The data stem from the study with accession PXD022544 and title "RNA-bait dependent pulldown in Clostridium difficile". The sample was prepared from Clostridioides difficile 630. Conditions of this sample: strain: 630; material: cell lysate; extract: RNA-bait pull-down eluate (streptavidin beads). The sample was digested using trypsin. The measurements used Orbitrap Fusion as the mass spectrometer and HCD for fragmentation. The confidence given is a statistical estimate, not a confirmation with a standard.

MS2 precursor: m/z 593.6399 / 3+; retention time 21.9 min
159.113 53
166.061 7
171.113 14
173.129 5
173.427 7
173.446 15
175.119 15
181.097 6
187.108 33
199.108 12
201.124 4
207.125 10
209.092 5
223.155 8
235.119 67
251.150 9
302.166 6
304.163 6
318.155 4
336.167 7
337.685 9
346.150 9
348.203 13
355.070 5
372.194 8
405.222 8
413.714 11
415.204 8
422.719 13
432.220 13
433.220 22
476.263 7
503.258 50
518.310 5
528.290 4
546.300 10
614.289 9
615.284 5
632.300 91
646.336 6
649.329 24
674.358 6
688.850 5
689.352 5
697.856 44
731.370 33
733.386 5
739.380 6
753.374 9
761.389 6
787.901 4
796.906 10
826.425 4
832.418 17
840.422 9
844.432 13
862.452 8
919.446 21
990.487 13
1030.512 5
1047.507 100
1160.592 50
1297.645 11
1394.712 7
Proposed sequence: VSPTPHIGASTVEAQER, probability 99%
Modifications: none
Chemical formula: C75H123N23O27
Calculated monoisotopic mass: 1777.8959 Da
Explained intensity: 82%
Cleavages seen: 15 of 16
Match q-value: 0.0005
Protein: D-3-phosphoglycerate dehydrogenase (serA, Q18AJ3)
Taxon: Clostridioides difficile
Order taken from the database: P3-T4
Interpreted peaks:
159.113	a2
171.113	int(IG)
173.129	int(TV-CO)
175.119	y1
181.097	int(PT-H2O)
187.108	b2
199.108	int(PT)
201.124	int(TV)
207.125	int(PH-CO)
223.155	int(HI-CO)
235.119	int(PH)
251.150	int(HI)
304.163	y2
318.155	int(TPH-H2O)
336.167	int(TPH)
348.203	int(PHI)
405.222	int(PHIG)
432.220	y3
433.220	int(PTPH)
476.263	int(PHIGA)
503.258	y4
546.300	int(PTPHI)
614.289	y5-H2O
632.300	y5
649.329	y12++
688.850	y13-H2O++
689.352	y13-H2O++ iso1
697.856	y13++
731.370	y6
739.380	y14-H2O++
787.901	y15-H2O++
796.906	y15++
832.418	y7
840.422	y16++
919.446	y8
990.487	y9
1047.507	y10
1160.592	y11
1297.645	y12
1394.712	y13